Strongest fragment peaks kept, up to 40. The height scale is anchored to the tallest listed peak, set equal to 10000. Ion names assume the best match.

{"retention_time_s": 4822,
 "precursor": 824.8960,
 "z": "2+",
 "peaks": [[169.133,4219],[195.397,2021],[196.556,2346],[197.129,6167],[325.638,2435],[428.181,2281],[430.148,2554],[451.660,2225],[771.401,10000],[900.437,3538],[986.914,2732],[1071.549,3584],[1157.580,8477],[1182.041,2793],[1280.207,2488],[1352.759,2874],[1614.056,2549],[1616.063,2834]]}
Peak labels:
771.401  y6
900.437  y7 +E
1157.580  y10 +SGL
ID: SSMSVSGLEPELQER, toss-up, 60%; something else, toss-up, 40%
Precursor neutral mass: 1647.777 Da

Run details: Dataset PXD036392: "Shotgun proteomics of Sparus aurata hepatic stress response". The biological material was derived from Sparus aurata. The digest was prepared with trypsin. Instrument of acquisition: Q Exactive.